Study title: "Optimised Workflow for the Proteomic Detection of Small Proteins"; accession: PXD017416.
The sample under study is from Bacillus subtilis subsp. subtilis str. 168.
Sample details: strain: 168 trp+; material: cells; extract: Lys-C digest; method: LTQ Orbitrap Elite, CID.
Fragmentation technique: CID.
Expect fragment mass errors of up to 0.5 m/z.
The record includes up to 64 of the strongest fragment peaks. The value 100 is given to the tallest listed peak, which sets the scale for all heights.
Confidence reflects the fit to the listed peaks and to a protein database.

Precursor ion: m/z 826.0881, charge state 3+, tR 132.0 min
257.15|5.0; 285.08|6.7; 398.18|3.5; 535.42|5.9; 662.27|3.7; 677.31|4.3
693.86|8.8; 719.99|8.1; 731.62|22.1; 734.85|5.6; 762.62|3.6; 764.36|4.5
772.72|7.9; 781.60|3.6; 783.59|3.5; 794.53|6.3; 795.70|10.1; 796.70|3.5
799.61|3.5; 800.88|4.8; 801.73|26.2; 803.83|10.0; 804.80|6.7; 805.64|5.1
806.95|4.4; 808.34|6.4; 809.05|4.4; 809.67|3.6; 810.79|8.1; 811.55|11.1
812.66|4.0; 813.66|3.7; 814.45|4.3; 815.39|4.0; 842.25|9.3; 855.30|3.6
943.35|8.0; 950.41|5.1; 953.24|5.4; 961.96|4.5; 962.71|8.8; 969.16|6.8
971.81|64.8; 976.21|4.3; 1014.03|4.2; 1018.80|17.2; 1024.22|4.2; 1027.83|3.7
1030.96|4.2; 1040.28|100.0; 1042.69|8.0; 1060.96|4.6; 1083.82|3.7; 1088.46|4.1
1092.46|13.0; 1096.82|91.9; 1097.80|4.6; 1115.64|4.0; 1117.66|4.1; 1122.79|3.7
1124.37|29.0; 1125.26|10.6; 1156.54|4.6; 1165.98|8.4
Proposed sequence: (cam)-NIIHGSDSLESAEREINIFFK
Match confidence: 65%
Ions assigned: 257.15 a(2); 285.08 b(2); 398.18 b(3); 535.42 b(4); 677.31 y(11)^2; 693.86 y(18)^3; 731.62 y(19)^3; 781.60 y(6); 794.53 b(7); 842.25 y(14)^2; 961.96 b(17)^2; 971.81 y(17)^2; 1018.80 b(18)^2; 1040.28 y(18)^2; 1092.46 b(19)^2; 1096.82 y(19)^2; 1165.98 b(20)^2